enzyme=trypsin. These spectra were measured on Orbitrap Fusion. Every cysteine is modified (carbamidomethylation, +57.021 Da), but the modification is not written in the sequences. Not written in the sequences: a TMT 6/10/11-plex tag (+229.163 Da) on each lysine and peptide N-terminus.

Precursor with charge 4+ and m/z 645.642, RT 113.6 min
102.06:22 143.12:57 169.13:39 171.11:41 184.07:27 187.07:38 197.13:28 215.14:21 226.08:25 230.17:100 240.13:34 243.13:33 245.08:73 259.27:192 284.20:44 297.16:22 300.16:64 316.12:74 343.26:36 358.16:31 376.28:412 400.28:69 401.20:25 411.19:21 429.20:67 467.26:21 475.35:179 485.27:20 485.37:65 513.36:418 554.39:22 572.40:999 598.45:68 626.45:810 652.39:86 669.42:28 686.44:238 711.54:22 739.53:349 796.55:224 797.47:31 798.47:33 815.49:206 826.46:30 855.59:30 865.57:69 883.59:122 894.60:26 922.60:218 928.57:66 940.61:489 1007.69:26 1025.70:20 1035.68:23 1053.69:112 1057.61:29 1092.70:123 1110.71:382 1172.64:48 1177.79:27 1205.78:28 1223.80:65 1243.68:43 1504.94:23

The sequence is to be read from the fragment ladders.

The precursor appears at m/z 645.642 with charge 4+; its neutral mass is 2578.539 Da.

Series: y; read from: C-terminus; start: water plus a proton (19.018):
y1 376.28: +357.26 = K(+229.16)
y2 475.35: +99.07 = V
y3 572.40: +97.05 = P
y4 686.44: +114.04 = N
y5 815.49: +129.05 = E
y6 928.57: +113.08 = L/I
y7 1057.61: +129.04 = E
y8 1172.64: +115.03 = D
y9 1243.68: +71.04 = A
Gap between the last y ion and the whole peptide (MH+): 1335.87 = a gap, not read here

b fragments, read from the N-terminus, starting with one proton (1.007):
b1 343.26: +342.25 = L/I with the terminal +229.16
b2 400.28: +57.02 = G
b3 513.36: +113.08 = L/I
b4 626.45: +113.09 = L/I
b5 739.53: +113.08 = L/I
b6 796.55: +57.02 = G
b7 883.59: +87.04 = S
b8 940.61: +57.02 = G
b9 1053.69: +113.08 = L/I
b10 1110.71: +57.02 = G
b11 1223.80: +113.09 = L/I

Between the cleavages of b 1223.80 and y 1243.68, by the precursor mass: 113.07 = L/I

The matched peptide reads IGLILGSGLGILADEIENPVK and has a calculated mass of 2578.535 Da. The steps do not tell L from I, so the letters chosen there are not shown by the ladders.

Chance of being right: 99%
Peak labels: Imm-E (102.06), int(GL-CO) (143.12), int(PV-CO) (169.13), int(GL) (171.11), int(AD) (187.07), int(PV) (197.13), int(EI-CO) (215.14), tag ion (230.17), int(EI) (243.13), int(DE) (245.08), int(GLI) (284.20), int(LAD) (300.16), int(ADE) (316.12), b1 (343.26), int(DEI) (358.16), y1 (376.28), b2 (400.28), int(LADE) (429.20), y2 (475.35), a3 (485.37), b3 (513.36), y3-H2O (554.39), y3 (572.40), a4 (598.45), b4 (626.45), y4-NH3 (669.42), y4 (686.44), a5 (711.54), b5 (739.53), b6 (796.55), y5-H2O (797.47), y5-NH3 (798.47), y5 (815.49), a7 (855.59), b7-H2O (865.57), b7 (883.59), b8-H2O (922.60), y6 (928.57), b8 (940.61), a9 (1025.70), b9-H2O (1035.68), b9 (1053.69), y7 (1057.61), b10-H2O (1092.70), b10 (1110.71), y8 (1172.64), b11-H2O (1205.78), b11 (1223.80), y9 (1243.68), b14-H2O (1504.94)